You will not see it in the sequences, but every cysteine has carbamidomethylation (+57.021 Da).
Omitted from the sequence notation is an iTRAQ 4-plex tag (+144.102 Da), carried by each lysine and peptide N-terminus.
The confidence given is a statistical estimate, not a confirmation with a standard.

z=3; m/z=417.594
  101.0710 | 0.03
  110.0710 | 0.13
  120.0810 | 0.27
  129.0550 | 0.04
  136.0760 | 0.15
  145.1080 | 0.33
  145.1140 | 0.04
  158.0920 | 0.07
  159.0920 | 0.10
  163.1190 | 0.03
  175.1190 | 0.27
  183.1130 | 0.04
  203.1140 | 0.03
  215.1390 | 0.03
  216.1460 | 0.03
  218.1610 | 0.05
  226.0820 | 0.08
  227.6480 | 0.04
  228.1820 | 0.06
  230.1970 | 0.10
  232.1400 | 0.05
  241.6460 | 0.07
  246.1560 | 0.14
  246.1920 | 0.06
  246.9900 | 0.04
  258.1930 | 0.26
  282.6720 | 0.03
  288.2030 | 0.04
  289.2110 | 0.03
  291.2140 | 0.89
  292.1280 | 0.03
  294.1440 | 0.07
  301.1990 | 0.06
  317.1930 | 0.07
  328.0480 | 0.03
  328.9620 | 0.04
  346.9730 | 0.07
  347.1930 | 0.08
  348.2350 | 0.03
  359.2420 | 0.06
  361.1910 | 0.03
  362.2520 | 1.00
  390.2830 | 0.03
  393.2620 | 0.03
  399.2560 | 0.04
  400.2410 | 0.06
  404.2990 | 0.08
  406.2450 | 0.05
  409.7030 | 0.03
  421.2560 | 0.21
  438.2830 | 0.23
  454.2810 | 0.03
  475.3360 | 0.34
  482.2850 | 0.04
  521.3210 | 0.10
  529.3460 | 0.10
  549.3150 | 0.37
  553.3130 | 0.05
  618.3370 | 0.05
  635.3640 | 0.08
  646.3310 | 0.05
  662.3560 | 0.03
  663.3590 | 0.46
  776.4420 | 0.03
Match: LYQNLLAK
Confidence: 99%
Next best: none found
Elemental formula: C53[13C]6H99N13[15N]2O14
Theoretical neutral mass: 1249.7638 Da
Explained intensity: 59%
Cleavages seen: 7 of 7
Source protein: Dynein axonemal heavy chain 17 (Dnah17, Q69Z23)
Precursor neutral mass: 1249.760 Da
Residues the ladder does not order: none
Peaks accounted for: 362.2520 (y2) | 291.2140 (y1) | 663.3590 (b4) | 549.3150 (b3) | 475.3360 (y3) | 145.1080 (intact tag) | 258.1930 (b1) | 421.2560 (b2) | 136.0760 (Imm-Y) | 521.3210 (a3) | 230.1970 (a1) | 635.3640 (a4) | 646.3310 (b4-17) | 776.4420 (b5) | 101.0710 (Imm-Q) | 393.2620 (a2) | 292.1280 (internal YQ)

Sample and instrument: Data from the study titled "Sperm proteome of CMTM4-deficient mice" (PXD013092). Origin (species): Mus musculus. Sample conditions: material: sperm; itraq mix: Cmtm4 knockout and wild type. The protease here was trypsin. Measurements were performed with Q Exactive as the instrument.